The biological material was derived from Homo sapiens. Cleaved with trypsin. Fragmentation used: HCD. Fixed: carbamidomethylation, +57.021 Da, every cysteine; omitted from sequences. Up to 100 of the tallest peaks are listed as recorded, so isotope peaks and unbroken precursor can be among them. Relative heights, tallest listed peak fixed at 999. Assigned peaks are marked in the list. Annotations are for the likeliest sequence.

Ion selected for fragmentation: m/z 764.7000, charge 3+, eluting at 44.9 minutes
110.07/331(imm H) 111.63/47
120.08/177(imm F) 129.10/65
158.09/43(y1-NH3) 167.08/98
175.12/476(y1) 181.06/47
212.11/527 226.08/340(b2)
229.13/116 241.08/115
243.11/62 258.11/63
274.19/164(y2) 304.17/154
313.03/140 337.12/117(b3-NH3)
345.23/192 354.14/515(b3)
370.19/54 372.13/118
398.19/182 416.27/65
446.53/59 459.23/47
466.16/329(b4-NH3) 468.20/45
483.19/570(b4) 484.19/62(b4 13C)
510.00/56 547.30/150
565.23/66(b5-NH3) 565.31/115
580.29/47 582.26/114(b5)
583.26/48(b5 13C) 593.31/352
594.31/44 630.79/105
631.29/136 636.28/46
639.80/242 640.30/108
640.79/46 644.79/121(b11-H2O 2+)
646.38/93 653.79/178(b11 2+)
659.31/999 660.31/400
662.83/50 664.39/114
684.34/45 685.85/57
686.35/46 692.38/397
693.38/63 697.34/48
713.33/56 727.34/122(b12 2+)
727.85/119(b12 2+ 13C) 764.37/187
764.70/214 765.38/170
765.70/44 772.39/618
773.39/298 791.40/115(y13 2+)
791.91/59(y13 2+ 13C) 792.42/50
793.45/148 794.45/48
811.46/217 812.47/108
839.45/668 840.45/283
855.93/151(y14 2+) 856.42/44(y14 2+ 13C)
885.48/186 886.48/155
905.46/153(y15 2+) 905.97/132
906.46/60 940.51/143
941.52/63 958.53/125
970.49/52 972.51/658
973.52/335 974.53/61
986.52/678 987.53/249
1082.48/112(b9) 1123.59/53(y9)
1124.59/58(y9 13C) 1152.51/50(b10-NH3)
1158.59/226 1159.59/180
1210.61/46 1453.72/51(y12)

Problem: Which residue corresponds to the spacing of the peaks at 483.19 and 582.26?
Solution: The gap comes to 99.07. The residue that fits is valine (V), residue mass 99.07.

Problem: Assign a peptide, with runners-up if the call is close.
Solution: [Gln->pyro-Glu]-QNQEVEKENSHFFVATFVR
Probability correct: 90%
Alternatives: none close